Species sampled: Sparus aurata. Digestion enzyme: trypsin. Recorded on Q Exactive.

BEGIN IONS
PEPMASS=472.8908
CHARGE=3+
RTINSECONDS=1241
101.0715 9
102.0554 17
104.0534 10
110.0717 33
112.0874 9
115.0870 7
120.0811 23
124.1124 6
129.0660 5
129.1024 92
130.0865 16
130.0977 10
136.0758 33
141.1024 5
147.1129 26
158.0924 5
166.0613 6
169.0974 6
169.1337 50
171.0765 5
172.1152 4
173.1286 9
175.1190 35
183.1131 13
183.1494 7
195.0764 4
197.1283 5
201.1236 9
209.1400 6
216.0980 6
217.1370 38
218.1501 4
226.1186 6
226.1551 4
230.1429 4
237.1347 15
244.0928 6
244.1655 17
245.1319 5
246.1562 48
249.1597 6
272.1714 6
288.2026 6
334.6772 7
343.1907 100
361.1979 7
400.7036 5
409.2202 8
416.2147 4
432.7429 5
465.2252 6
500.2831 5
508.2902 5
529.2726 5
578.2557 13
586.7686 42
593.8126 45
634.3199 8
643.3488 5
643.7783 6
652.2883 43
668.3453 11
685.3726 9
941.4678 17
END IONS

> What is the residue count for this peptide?
Length: 11 residues.

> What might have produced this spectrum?
IMNEEDPERQR
Estimated confidence: high
Other possibilities: none

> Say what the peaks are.
101.0715: immonium Q
102.0554: immonium E
104.0534: immonium M
112.0874: immonium R-17
158.0924: y1-17
175.1190: y1
217.1370: a2
230.1429: y3^2+
245.1319: b2
334.6772: y5-17^2+
343.1907: y5^2+
400.7036: y6^2+
465.2252: y7^2+
578.2557: y9-17^2+
586.7686: y9^2+
643.7783: y10-17^2+
652.2883: y10^2+
668.3453: y5-17
685.3726: y5

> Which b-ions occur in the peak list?
b2.

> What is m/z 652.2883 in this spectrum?
That's y10^2+ at m/z 652.2883, in other words the last 10 residues (MNEEDPERQR), charge 2+.

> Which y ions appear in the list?
y1, y3, y5, y6, y7, y9 and y10.

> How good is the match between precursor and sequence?
We calculate m/z 472.8894, so the error is +3.0 ppm.